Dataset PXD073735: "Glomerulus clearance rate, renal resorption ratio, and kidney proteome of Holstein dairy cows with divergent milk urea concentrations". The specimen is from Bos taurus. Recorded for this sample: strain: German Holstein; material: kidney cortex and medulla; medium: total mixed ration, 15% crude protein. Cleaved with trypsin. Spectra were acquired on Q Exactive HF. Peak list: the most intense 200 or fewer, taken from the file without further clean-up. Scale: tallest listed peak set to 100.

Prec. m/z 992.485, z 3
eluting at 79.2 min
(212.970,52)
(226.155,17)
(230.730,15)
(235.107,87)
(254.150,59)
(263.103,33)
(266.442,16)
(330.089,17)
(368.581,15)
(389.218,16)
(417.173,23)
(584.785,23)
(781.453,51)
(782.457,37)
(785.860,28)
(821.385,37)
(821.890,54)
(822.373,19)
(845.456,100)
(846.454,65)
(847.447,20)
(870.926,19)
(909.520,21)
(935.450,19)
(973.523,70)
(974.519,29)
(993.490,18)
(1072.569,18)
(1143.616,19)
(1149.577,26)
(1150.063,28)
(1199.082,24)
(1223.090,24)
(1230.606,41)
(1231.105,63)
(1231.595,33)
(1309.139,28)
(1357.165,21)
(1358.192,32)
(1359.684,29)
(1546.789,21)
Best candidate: DFPGVYSTINAHQWSEAVQPIM(+15.99)EALR [0.90]
Chemical formula: C133H199N35O41S
Theoretical neutral mass: 2974.4283 Da
Matched intensity: 54%
Protein match: COP9 signalosome complex subunit 8 (COPS8, A0AAA9TH35)
Location: 167-192
Taxon: Bos taurus
Neutral mass: 2974.433 Da
Residues the ladder does not order: D1-F2, P3-G4, Y6-W14, S15-E16, P20-R26
Interpreted peaks: 845.456: y7; 973.523: y8; 1072.569: y9; 1143.616: y10; 1359.684: y12; 1230.606: y21^2; 1357.165: y24^2; 263.103: b2; 417.173: b4; 781.453: y7-64; 235.107: a2; 254.150: PGV internal; 782.457: y7-64+i; 846.454: y7+i; 974.519: y8+i; 1231.105: y21^2+i